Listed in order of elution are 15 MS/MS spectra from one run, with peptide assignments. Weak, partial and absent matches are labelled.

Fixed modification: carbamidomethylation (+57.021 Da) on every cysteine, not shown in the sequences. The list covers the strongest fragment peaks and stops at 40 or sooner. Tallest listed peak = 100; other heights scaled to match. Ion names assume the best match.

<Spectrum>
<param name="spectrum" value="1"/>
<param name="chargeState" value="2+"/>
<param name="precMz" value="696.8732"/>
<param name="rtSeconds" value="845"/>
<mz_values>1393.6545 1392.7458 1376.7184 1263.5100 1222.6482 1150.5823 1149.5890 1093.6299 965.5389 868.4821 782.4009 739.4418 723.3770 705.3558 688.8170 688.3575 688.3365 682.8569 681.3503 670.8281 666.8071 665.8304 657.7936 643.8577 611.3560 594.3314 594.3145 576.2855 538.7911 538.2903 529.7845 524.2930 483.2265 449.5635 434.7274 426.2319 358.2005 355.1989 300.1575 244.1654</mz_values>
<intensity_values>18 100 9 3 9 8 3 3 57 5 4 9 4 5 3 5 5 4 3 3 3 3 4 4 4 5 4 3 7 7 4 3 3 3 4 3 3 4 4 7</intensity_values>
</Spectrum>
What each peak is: y2 +PK (244.1654), y6 (611.3560), y7 +K (739.4418), y8 +E (868.4821), y9 +P (965.5389), y11 +EQ (1222.6482), b3 +AVE (300.1575), b7 (782.4009), b11 (1149.5890), y3-NH3 (355.1989), y4-NH3 (426.2319), y6-NH3 (594.3314), y10-H2O++ (538.2903), y10-NH3++ (538.7911), parent-NH3++ (688.3575), parent (1392.7458)
Match: AVEQPEKPAAQPK
Estimated confidence: 0.99

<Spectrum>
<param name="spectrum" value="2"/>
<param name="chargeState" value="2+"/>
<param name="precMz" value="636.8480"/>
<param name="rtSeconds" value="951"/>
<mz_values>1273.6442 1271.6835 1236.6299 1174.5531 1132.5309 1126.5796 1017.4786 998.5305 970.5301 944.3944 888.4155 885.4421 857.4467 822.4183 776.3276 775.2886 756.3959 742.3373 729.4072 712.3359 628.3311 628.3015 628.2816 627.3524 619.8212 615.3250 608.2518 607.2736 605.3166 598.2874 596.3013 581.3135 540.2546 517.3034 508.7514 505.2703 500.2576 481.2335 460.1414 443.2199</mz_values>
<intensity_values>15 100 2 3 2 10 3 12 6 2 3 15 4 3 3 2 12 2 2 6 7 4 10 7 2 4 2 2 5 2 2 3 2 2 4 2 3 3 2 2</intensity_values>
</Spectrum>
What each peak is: y4 (517.3034), b5 (627.3524), b6 +E (756.3959), b7 +E (885.4421), b7++ (443.2199), b8 +L (998.5305), b9 +Q (1126.5796), a7 (857.4467), a8 (970.5301), parent-NH3++ (628.3311)
Match: RTQQIEELQK
Estimated confidence: 0.98

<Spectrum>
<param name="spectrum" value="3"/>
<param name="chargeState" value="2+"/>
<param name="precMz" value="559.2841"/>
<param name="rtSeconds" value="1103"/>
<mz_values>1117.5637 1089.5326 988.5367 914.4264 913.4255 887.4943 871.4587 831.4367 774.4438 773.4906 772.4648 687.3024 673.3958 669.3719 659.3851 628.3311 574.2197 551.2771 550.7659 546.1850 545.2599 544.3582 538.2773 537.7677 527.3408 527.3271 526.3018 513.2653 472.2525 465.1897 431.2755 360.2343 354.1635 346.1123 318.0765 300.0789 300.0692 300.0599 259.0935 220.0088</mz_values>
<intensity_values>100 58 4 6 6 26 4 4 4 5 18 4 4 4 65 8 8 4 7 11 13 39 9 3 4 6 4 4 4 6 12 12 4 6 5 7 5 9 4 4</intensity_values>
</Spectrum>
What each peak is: y3 +GKR (360.2343), y4 +A (431.2755), y5 +L (544.3582), y6 +D (659.3851), y7 +L (772.4648), y8 +D (887.4943), b3 +M[+15.9949]T[-18.0106]D (346.1123), b5 +LD (574.2197), b6 +L (687.3024), y5-NH3 (527.3271), parent-NH3++ (550.7659), parent (1117.5637)
Match: M[+15.9949]T[-18.0106]DLDLAGKR
Estimated confidence: 0.90

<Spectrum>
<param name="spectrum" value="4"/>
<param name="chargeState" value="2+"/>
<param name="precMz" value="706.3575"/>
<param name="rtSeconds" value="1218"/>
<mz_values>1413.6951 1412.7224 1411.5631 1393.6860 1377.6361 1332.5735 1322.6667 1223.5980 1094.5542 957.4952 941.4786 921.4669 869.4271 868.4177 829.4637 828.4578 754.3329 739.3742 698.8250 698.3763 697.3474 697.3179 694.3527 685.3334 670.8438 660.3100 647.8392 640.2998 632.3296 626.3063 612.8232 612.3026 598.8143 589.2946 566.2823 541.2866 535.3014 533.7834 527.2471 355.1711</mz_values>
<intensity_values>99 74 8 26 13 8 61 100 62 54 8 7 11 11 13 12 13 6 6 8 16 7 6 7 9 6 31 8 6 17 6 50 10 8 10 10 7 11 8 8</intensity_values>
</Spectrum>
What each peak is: b8 (828.4578), b9 +E (957.4952), b10 +H (1094.5542), b11 +E (1223.5980), b11++ (612.3026), b12 +V (1322.6667), y10-H2O++ (527.2471), b8 M+1 (829.4637)
Match: RLAGETLSEHEVA
Estimated confidence: 0.55

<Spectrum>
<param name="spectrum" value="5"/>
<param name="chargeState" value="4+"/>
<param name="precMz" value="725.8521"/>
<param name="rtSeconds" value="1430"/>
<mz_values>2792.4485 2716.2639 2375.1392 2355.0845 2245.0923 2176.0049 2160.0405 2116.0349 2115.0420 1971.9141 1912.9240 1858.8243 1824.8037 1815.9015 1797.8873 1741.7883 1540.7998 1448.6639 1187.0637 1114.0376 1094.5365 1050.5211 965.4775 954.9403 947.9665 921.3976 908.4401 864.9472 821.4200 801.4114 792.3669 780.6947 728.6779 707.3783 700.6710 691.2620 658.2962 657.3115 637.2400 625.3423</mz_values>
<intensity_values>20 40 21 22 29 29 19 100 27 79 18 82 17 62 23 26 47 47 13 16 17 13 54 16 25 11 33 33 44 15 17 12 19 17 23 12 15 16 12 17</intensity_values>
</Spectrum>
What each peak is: y12++ (625.3423), y14 +QY (1540.7998), y15++ +T (821.4200), y16++ +S (864.9472), y17 +S (1815.9015), y18++ +N (965.4775), y19 +W (2116.0349), y22++ +EGA (1187.0637), y25 +DDI (2716.2639), b6 (657.3115), y17-H2O (1797.8873), y18-NH3 (1912.9240), y21-NH3++ (1114.0376), y22-H2O (2355.0845)
Match: AIDDIEGAWNSSTQYEGGNKGHRPAVK
Estimated confidence: 0.90

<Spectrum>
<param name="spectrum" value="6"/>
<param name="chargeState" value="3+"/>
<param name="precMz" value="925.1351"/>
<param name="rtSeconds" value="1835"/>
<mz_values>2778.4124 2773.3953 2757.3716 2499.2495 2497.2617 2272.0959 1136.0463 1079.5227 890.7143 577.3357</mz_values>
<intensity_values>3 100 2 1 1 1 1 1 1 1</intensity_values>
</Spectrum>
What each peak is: y5 (577.3357), y19++ (1136.0463), y21 +LL (2497.2617), y9-NH3 (1079.5227), parent (2773.3953)
Match: YILLNGEKPTQEQYDEFKTTVTR
Estimated confidence: 0.60

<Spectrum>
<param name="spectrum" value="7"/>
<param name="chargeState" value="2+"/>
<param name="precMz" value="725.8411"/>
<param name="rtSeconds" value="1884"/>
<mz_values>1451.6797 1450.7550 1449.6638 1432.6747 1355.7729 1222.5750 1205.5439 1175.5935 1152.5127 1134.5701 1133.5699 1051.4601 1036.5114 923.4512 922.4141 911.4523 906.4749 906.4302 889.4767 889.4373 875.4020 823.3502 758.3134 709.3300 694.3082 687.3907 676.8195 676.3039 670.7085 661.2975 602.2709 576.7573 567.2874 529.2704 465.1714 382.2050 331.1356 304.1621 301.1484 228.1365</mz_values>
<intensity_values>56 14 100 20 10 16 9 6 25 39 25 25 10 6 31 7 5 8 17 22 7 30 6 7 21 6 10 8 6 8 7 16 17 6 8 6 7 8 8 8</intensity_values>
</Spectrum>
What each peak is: y7 (687.3907), y9 +AM (889.4767), y10 +M[+15.9949] (1036.5114), y12 +DA (1222.5750), y12-NH3 (1205.5439)
Match: NNDAM[+15.9949]AMGAVEALK
Estimated confidence: 0.60

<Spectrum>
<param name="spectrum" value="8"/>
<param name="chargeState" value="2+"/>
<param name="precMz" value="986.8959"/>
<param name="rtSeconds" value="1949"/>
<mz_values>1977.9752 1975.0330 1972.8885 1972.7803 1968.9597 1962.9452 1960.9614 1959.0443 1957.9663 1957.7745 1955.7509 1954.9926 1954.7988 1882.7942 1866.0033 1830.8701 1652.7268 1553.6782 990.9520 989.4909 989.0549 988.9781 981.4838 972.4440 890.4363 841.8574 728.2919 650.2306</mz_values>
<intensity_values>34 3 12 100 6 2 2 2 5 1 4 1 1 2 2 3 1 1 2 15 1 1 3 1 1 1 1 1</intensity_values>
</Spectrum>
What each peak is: y5 (728.2919), b5 (650.2306), parent (1972.7803)
Match: CMKDDSFFDVYTECR
Estimated confidence: 0.60

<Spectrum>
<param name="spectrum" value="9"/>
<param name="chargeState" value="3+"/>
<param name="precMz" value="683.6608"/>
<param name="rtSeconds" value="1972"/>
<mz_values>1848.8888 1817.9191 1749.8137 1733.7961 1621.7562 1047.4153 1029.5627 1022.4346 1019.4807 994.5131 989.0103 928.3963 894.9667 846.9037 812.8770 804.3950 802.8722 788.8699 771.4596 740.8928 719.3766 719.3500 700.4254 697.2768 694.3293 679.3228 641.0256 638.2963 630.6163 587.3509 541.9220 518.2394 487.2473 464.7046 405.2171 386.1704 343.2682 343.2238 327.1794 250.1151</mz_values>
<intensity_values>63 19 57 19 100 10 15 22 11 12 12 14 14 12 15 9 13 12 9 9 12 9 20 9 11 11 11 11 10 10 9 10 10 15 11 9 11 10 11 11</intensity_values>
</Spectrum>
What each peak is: y9 (1022.4346), y14 (1621.7562), y15++ +A (846.9037), y16 +G (1749.8137), y17 +V (1848.8888), y14-NH3++ (802.8722)
Match: AEVGAPFIEIHTGCYADAK
Estimated confidence: 0.55

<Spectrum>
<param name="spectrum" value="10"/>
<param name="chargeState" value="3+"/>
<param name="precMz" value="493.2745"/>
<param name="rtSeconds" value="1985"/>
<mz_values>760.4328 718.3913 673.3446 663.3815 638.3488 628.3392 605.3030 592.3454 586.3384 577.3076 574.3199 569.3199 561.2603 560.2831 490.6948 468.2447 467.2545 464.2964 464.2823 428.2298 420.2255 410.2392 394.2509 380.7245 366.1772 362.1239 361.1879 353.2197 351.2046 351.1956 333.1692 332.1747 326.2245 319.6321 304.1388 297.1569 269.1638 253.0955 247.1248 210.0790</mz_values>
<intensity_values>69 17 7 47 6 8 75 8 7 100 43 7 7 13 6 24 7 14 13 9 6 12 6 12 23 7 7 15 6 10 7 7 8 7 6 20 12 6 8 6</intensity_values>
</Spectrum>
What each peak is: y3 +GFK (351.2046), y4 +I (464.2823), y5 +Q (592.3454), y6 +A (663.3815), y7 +P (760.4328), y7++ (380.7245), b4 (353.2197), b5 +D (468.2447), b6 +H (605.3030), b7 +I (718.3913), a6 (577.3076), internal DH (253.0955), internal PAQ (297.1569), internal IDH (366.1772), internal IPAQ (410.2392)
Match: GT[-18.0106]VIDHIPAQIGFK
Estimated confidence: 0.70
Other contenders: GTVID[-18.0106]HIPAQIGFK - 0.15
Same sequence; the site is what is uncertain.

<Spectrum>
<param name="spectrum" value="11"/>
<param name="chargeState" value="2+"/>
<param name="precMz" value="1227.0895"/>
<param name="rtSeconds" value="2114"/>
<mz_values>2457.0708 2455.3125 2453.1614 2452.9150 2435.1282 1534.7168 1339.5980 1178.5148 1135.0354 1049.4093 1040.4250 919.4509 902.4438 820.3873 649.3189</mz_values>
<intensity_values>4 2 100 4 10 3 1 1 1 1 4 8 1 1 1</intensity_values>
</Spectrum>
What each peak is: y10 (1040.4250), y15 (1534.7168), y22++ (1135.0354), b6 (649.3189), b8 +GN (820.3873), b9 +V (919.4509), parent (2453.1614)
Match: LATEFSGNVPVLNAGDGSNQHPTQ
Estimated confidence: 0.60

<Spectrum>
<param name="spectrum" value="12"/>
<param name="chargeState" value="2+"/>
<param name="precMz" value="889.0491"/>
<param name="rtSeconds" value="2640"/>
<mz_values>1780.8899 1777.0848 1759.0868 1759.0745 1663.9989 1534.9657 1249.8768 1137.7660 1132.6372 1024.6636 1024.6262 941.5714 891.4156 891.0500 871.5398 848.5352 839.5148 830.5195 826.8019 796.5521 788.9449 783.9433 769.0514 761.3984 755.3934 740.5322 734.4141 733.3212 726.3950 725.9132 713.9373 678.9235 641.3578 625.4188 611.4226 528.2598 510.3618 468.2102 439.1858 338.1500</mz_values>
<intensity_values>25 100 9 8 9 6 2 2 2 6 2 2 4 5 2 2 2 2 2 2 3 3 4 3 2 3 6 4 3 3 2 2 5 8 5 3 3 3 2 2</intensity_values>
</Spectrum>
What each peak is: y5 (611.4226), y7 +GK (796.5521), y11++ (625.4188), y14 +N[+0.9840]GL (1534.9657), y15 +E (1663.9989), b5 (528.2598), b6 +L (641.3578), parent (1777.0848)
Match: IEN[+0.9840]GLLLLNGKPLLIR
Estimated confidence: 0.65

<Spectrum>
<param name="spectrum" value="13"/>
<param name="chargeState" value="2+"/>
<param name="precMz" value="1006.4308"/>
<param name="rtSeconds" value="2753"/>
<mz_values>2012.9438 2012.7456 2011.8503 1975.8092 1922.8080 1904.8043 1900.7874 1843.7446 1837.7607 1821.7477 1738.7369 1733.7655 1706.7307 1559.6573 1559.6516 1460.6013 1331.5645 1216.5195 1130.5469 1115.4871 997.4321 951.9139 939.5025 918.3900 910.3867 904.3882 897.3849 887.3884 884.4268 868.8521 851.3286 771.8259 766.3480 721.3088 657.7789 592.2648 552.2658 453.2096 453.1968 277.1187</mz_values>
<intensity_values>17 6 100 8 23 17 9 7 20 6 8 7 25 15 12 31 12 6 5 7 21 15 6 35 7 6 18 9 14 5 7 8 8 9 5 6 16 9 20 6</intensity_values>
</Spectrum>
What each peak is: y4 (453.1968), y5 +V (552.2658), y8 +TDE (897.3849), b2 +EF (277.1187), b10 (1115.4871), b11 +T (1216.5195), b12 +D (1331.5645), b13 +E (1460.6013), b14 +V (1559.6573), b15 +F (1706.7307), b16++ +E (918.3900), b17 +S (1922.8080), b17-H2O (1904.8043), parent-H2O++ (997.4321), parent (2011.8503)
Match: EFDLHGGMEVTDEVFESA
Estimated confidence: 0.99

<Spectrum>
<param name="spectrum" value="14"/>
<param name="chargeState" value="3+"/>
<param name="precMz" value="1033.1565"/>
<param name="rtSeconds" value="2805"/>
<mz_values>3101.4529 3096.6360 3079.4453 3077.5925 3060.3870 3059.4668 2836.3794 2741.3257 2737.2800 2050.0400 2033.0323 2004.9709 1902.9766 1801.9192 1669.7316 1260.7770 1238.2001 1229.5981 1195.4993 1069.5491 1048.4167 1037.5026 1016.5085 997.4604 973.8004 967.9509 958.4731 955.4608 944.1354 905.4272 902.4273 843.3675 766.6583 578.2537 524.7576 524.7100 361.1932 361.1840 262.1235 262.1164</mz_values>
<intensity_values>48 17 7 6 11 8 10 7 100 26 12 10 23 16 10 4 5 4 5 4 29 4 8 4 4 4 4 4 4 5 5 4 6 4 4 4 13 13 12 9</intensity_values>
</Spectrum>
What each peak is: y9 (1048.4167), y9++ (524.7100), y10 +F (1195.4993), y14 (1669.7316), y24 (2737.2800), y25 +V (2836.3794), b2 +FN (262.1164), b3 +V (361.1840), b16 (1801.9192), b17 +T (1902.9766), b18 +F (2050.0400), b18-NH3 (2033.0323), b18-H2O++ (1016.5085)
Match: FNVPVSDADIEKLPYITFPEGSEEHTY
Estimated confidence: 0.60

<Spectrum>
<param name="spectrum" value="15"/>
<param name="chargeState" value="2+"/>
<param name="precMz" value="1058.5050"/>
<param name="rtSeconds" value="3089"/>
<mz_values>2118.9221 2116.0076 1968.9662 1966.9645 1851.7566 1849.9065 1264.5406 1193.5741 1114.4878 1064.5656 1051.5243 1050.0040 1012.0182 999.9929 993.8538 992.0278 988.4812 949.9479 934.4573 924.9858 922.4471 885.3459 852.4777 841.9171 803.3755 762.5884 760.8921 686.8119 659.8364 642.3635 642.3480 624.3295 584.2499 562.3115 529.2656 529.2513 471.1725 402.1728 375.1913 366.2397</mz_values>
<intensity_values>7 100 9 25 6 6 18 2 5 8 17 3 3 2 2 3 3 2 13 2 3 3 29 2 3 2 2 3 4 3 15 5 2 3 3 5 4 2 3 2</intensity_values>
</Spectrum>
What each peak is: y11 (1264.5406), b5 (529.2656), b6 +L (642.3480), b8 +PI (852.4777), b10 +PD (1064.5656), b17++ (934.4573), b18 +V (1966.9645), b6-H2O (624.3295), b17-H2O (1849.9065), parent-NH3++ (1050.0040), internal PEDE (471.1725)
Match: ADVDKLPIPDPEDELGYVM
Estimated confidence: 0.90

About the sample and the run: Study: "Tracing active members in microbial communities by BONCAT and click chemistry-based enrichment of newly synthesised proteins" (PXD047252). Species listed for the study: Saccharomyces cerevisiae and Escherichia coli str. K-12 substr. W3110. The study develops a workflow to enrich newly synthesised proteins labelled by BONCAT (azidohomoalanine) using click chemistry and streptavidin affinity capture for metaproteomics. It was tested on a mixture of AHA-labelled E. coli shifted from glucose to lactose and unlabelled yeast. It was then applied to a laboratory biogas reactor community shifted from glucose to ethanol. The sample: extract: newly synthesised protein eluate (amino acid-blocked streptavidin beads). Cleavage enzyme: trypsin. The measurements were made on Bruker Daltonics timsTOF series.